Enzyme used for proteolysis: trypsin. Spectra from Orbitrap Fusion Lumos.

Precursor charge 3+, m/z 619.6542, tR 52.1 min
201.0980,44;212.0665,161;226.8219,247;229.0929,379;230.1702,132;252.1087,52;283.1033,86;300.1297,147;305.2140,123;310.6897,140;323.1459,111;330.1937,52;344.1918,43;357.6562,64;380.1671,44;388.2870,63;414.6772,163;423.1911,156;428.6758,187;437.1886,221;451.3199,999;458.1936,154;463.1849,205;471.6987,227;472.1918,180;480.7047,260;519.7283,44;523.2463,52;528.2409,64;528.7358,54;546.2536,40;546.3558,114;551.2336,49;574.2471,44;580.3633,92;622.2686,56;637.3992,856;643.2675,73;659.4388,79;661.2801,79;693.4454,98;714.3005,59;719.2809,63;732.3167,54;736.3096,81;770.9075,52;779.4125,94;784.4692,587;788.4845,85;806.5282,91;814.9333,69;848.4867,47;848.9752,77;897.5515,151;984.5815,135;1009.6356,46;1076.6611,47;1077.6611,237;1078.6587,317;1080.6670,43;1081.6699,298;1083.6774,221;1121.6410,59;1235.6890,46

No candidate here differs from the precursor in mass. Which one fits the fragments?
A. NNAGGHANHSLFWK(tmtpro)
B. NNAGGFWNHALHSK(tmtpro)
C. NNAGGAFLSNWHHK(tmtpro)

(A)

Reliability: 99%
Assignments:
m/z 451.3199: y1
m/z 637.3992: y2
m/z 784.4692: y3
m/z 897.5515: y4
m/z 984.5815: y5
m/z 1121.6410: y6
m/z 1235.6890: y7
m/z 779.4125: y11++
m/z 814.9333: y12++
m/z 229.0929: b2
m/z 300.1297: b3
m/z 551.2336: b6
m/z 622.2686: b7
m/z 736.3096: b8
m/z 437.1886: b9++
m/z 480.7047: b10++
m/z 310.6897: y2-NH3++
m/z 770.9075: y11-NH3++
m/z 212.0665: b2-NH3
m/z 283.1033: b3-NH3
m/z 719.2809: b8-NH3
m/z 428.6758: b9-NH3++
m/z 471.6987: b10-H2O++
m/z 472.1918: b10-NH3++
m/z 528.2409: b11-H2O++
m/z 528.7358: b11-NH3++
m/z 201.0980: a2
m/z 252.1087: int. NH
m/z 323.1459: int. HAN
m/z 380.1671: int. GHAN
m/z 305.2140: intact tag